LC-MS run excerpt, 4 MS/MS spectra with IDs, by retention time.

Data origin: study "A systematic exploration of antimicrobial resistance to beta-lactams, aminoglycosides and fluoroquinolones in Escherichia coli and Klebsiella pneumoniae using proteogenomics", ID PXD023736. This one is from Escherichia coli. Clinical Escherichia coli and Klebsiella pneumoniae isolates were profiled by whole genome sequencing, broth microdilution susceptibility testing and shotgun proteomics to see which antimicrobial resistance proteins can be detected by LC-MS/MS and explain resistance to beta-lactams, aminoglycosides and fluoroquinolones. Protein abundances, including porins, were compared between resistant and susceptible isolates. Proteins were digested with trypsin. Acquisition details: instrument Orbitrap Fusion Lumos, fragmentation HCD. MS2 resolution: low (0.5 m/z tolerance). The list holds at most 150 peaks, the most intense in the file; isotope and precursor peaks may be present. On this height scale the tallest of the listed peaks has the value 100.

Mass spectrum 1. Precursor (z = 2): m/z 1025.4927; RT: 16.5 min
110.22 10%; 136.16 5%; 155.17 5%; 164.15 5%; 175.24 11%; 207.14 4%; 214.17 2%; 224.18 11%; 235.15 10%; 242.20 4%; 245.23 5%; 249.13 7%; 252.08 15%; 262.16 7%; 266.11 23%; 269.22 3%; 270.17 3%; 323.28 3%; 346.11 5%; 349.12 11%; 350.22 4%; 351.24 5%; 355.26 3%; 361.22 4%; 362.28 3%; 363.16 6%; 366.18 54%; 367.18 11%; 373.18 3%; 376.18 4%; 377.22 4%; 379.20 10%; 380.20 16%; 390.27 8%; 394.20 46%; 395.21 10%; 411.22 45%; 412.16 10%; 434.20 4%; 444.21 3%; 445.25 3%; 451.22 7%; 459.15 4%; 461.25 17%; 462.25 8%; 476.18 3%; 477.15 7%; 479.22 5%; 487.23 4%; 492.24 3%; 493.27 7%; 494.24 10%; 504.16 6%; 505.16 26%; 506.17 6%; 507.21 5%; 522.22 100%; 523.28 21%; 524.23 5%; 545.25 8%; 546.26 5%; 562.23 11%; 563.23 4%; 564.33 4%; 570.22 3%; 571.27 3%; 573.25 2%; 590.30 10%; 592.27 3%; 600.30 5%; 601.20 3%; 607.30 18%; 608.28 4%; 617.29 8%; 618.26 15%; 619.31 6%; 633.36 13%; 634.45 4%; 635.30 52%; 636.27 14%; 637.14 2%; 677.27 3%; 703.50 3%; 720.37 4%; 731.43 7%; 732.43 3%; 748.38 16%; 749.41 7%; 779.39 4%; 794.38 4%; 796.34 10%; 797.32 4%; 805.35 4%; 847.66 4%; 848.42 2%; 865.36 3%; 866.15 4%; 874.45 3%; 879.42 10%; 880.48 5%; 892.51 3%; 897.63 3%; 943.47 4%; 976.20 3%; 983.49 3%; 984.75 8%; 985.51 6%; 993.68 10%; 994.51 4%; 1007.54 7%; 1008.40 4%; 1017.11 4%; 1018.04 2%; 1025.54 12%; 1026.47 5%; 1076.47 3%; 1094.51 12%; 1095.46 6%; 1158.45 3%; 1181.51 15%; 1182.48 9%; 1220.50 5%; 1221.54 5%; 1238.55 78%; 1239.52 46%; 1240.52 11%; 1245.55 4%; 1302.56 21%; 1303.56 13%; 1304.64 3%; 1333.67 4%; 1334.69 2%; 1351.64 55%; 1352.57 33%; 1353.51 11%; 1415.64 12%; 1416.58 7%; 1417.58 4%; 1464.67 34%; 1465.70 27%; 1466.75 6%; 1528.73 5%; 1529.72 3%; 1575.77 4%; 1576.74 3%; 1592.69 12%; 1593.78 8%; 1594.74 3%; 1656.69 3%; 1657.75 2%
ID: AANHQIIGSSQM(ox)YATAQSR
Confidence: 99%
Alternatives: none found
PTMs: oxidation on M12; Precursor error: +0.5 ppm; Intensity explained: 42%; Observed mass: 2048.971 Da
Fragment ions: 110.22 imm(H), 136.16 imm(Y), 175.24 y1+, 262.16 y2+, 366.18 a4+, 373.18 y3-NH3+, 376.18 b4-H2O+, 390.27 y3+, 394.20 b4+, 395.21 b4+ M+1, 444.21 y4-NH3+, 461.25 y4+, 494.24 a5+, 504.16 b5-H2O+, 505.16 b5-NH3+, 506.17 b5-NH3+ M+1, 522.22 b5+, 523.28 b5+ M+1, 562.23 y5+, 563.23 y5+ M+1, 607.30 a6+, 617.29 b6-H2O+, 618.26 b6-NH3+, 619.31 b6-NH3+ M+1, 633.36 y6+, 634.45 y6+ M+1, 635.30 b6+, 636.27 b6+ M+1, 720.37 a7+, 731.43 b7-NH3+, 732.43 b7-NH3+ M+1, 748.38 b7+, 749.41 b7+ M+1, 779.39 y7-NH3+, 796.34 y7+, 797.32 y7+ M+1, 805.35 b8+, 874.45 b9-H2O+, 892.51 b9+, 943.47 y8+, 1158.45 y10+, 1245.55 y11+, 1302.56 y12+, 1303.56 y12+ M+1, 1415.64 y13+, 1416.58 y13+ M+1, 1528.73 y14+, 1529.72 y14+ M+1, 1656.69 y15+, 1657.75 y15+ M+1

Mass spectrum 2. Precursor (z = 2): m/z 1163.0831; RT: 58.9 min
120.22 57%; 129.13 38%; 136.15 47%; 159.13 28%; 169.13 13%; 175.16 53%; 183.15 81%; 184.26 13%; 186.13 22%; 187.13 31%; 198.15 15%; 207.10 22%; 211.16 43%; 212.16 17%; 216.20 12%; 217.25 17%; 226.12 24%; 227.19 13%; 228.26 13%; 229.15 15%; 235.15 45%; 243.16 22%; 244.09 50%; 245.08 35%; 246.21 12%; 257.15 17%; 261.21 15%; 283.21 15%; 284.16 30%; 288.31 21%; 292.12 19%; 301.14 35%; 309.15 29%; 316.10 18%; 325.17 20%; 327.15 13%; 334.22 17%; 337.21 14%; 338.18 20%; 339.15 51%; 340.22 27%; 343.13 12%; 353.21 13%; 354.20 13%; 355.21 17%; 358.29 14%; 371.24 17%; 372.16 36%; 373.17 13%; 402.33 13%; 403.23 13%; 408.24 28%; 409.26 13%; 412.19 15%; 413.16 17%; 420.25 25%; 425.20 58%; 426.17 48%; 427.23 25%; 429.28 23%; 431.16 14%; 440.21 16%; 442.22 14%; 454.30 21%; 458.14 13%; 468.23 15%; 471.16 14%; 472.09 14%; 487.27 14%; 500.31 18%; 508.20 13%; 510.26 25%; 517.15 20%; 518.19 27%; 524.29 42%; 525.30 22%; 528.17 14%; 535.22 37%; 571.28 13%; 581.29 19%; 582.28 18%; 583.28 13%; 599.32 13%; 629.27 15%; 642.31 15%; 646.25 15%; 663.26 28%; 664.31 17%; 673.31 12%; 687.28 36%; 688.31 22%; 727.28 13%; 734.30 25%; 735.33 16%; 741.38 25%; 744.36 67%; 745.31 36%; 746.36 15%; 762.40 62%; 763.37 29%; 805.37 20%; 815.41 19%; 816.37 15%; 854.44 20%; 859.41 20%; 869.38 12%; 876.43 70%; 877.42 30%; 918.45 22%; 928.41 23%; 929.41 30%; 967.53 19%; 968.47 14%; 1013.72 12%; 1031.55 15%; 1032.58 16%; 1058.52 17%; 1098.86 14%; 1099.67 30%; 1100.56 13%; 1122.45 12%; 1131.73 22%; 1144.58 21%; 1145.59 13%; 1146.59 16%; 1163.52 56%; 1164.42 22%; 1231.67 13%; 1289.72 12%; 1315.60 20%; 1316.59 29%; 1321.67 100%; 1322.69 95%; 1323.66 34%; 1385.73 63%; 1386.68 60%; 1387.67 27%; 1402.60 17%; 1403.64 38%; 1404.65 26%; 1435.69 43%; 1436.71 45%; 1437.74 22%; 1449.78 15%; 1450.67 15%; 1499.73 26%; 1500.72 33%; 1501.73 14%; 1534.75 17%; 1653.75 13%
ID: YAGQDKVNPGSIILSAEM(ox)M(ox)LR
Confidence: 99%
Alternatives: none found
PTMs: oxidation on M18 and oxidation on M19; Precursor error: +0.5 ppm; Intensity explained: 18%; Observed mass: 2324.152 Da
Fragment ions: 175.16 y1+, 207.10 a2+, 235.15 b2+, 288.31 y2+, 292.12 b3+, 420.25 b4+, 517.15 b5-H2O+, 518.19 b5-NH3+, 535.22 b5+, 582.28 y4+, 646.25 b6-NH3+, 663.26 b6+, 744.36 b7-H2O+, 745.31 b7-H2O+ M+1, 762.40 b7+, 763.37 b7+ M+1, 859.41 b8-NH3+, 869.38 y7+, 876.43 b8+, 877.42 b8+ M+1, 1449.78 y13+, 1450.67 y13+ M+1

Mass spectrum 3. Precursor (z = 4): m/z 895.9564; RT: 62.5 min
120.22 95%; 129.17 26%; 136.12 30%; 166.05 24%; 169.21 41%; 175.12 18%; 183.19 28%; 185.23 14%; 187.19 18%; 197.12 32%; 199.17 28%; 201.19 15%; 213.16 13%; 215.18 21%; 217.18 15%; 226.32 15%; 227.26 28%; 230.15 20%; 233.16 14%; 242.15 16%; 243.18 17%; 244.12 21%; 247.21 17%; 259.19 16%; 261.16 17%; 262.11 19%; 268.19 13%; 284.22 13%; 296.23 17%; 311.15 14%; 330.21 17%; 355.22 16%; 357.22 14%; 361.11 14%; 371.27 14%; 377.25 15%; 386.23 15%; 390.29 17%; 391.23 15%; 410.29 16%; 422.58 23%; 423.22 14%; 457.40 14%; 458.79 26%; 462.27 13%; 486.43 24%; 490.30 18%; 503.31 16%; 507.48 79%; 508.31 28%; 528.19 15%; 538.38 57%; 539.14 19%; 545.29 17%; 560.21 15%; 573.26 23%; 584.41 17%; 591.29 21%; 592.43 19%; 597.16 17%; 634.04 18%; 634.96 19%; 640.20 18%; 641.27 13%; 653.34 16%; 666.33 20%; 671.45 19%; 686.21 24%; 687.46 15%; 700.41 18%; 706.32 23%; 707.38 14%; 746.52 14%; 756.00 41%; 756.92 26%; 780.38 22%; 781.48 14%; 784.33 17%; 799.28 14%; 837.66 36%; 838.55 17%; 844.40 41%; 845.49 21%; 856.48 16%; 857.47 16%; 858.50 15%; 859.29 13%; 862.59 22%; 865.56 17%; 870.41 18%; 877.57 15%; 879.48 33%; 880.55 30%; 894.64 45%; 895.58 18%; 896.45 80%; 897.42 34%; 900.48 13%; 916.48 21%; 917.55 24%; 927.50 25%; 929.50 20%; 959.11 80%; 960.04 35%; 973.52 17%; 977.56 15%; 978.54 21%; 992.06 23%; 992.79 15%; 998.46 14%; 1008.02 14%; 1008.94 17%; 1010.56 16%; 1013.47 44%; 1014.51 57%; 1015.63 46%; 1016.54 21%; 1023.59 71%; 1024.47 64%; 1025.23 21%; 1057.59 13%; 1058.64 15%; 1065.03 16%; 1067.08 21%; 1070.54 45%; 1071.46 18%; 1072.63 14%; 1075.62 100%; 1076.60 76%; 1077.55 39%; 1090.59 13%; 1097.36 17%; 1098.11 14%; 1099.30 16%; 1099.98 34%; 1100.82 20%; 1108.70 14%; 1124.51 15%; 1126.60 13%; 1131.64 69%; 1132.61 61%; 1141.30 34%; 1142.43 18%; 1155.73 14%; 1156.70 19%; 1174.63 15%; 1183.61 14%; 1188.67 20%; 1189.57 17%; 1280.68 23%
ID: VM(ox)VTSHLGRPTEGEYNEEFSLLPVVNYLKDK
Confidence: 99%
Alternatives: none found
PTMs: oxidation on M2; Precursor error: +1.3 ppm; Intensity explained: 25%; Observed mass: 3579.796 Da
Fragment ions: 120.22 imm(F), 136.12 imm(Y), 247.21 b2+, 262.11 y2+, 390.29 y3+, 503.31 y4+, 538.38 y9++, 653.34 b6-H2O+, 666.33 y5+, 671.45 b6+, 756.00 b14++, 780.38 y6+, 781.48 y6+ M+1, 784.33 b7+, 837.66 b15++, 879.48 y7+, 959.11 b17++, 978.54 y8+, 1023.59 b18++, 1075.62 y9+, 1076.60 y9+ M+1, 1131.64 b20-H2O++, 1188.67 y10+, 1189.57 y10+ M+1

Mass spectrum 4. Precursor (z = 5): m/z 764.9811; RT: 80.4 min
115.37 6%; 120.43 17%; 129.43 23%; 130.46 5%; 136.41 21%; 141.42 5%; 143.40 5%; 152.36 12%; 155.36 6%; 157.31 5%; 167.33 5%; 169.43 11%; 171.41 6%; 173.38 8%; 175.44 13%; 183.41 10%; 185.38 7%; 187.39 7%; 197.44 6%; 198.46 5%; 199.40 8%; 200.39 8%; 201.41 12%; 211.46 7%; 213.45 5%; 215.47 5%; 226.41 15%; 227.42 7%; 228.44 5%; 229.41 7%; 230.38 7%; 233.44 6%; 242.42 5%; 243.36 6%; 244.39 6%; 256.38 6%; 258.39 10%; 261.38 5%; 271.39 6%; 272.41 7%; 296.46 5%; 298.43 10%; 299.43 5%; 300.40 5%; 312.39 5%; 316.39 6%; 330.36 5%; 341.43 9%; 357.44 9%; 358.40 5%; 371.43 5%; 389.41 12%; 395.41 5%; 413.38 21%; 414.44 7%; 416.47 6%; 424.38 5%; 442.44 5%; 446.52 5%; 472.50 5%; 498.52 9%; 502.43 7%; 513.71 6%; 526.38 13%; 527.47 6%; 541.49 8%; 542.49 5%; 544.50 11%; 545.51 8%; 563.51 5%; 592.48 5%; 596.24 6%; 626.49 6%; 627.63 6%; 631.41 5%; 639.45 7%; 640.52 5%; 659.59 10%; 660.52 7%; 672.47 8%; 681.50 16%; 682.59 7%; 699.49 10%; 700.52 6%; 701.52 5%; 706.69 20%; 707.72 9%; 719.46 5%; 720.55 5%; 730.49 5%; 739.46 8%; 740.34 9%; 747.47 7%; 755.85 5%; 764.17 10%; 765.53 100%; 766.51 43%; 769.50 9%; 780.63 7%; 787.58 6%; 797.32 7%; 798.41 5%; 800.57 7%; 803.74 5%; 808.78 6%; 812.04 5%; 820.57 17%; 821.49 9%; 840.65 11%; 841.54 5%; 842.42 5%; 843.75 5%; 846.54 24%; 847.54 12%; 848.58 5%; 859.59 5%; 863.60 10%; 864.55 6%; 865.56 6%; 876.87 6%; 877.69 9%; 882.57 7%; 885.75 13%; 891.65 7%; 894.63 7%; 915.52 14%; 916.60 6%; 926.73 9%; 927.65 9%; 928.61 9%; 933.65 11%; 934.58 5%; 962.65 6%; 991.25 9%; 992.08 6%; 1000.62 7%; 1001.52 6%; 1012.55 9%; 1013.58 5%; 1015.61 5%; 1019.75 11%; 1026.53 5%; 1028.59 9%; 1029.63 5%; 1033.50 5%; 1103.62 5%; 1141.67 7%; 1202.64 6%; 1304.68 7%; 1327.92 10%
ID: KLAEVTGFPC(cam)VPAEDLIEATSDC(cam)GAYVM(ox)VHGALKR
Confidence: 99%
Alternatives: none found
PTMs: carbamidomethylation on C10, carbamidomethylation on C23 and oxidation on M28; Precursor error: +1.5 ppm; Intensity explained: 17%; Observed mass: 3819.869 Da
Fragment ions: 136.41 imm(Y), 175.44 y1+, 242.42 b2+, 271.39 b5++, 341.43 y6++ or b7-H2O++, 416.47 y3+, 442.44 b4+, 472.50 b9++, 541.49 b5+, 544.50 y5+, 681.50 y6+, 682.59 y6+ M+1, 699.49 b7+, 700.52 b7+ M+1, 780.63 y7+, 846.54 b8+, 847.54 b8+ M+1, 926.73 y17++, 927.65 y8+, 991.25 y18++, 1026.53 y9+, 1103.62 b10+, 1202.64 b11+